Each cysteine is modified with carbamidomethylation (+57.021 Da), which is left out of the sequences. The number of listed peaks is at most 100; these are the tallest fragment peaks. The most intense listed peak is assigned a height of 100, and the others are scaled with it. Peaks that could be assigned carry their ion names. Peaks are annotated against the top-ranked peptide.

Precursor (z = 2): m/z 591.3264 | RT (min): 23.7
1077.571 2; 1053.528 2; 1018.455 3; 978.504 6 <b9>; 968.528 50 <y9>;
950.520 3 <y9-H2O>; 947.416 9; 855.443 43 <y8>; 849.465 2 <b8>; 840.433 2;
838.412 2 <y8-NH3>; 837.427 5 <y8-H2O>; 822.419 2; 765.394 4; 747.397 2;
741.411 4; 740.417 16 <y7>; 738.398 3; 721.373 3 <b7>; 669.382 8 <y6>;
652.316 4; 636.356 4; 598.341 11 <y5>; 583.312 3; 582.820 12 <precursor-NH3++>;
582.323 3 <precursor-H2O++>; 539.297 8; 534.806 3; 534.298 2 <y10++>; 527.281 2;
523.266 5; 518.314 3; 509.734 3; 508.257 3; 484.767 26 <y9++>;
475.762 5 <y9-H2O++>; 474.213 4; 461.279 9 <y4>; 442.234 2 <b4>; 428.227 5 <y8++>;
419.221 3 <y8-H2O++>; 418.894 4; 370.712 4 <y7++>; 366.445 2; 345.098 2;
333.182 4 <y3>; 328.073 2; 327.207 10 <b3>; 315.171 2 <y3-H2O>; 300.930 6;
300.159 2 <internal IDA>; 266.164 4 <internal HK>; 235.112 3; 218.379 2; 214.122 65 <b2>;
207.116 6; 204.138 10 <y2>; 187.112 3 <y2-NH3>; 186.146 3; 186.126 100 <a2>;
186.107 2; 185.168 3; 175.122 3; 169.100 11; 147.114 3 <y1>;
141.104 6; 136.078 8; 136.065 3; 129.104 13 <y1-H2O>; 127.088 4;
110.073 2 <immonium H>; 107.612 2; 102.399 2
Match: NVIDAAHKEGK
Match probability: 99%
Competing matches: nothing close
Mods: none
Molecular formula: C50H84N16O17
Calculated mass: 1180.6200 Da
Matched intensity: 75%
Backbone bonds with an ion: 10 of 10
Order not shown by the fragments: none

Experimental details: Sample conditions: material: bacterial cells; medium: meat simulation medium; time: exponential growth phase. Proteolysis: trypsin. Fragment spectra were generated by HCD and measured on Q Exactive HF-X.